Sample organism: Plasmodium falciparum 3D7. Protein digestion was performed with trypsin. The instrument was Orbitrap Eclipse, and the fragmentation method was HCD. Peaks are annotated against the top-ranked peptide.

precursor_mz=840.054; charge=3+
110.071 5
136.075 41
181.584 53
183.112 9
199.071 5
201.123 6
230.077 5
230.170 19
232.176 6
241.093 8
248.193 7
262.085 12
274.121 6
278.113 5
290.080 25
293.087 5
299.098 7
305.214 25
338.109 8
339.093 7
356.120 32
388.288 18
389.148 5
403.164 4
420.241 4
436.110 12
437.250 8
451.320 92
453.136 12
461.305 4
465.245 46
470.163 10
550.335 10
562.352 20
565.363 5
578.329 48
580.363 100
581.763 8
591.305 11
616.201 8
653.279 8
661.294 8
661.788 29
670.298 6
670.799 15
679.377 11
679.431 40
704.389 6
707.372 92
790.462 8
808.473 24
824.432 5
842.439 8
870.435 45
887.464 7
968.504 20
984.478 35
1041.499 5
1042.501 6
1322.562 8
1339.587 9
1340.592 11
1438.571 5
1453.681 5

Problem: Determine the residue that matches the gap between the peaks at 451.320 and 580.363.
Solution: Observed difference: 129.043. Matching residue: glutamate (E). Residue mass: 129.043.

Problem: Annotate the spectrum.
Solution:
- y2, 580.36
- y1, 451.32
- b3, 707.37
- b2, 578.33
- b1, 465.25
- b4, 870.44
- Y immonium, 136.08
- y3, 679.43
- b5, 984.48
- int. C(+57.02)E, 290.08
- whole tag, 305.21
- y4, 808.47
- y2-18, 562.35
- y5, 968.50
- int. C(+57.02)E-28, 262.09
- b9-98 isotope, 1340.59
- a3, 679.38
- a2, 550.34
- b9-98, 1339.59
- a4, 842.44
- a1, 437.25
- y4-18, 790.46
- int. LC(+57.02), 274.12
- int. ND, 230.08
- int. DLC(+57.02), 389.15
- int. YN, 278.11
- b6, 1041.50
- int. LC(+57.02)E, 403.16

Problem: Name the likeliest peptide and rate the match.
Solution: (+304.21)-C(+57.02)IEYNGS(+79.97)NDLC(+57.02)EVEK(+304.21)
Match confidence: 99%

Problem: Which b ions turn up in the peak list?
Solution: b1, b2, b3, b4, b5 and b6.

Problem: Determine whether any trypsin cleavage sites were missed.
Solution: Zero.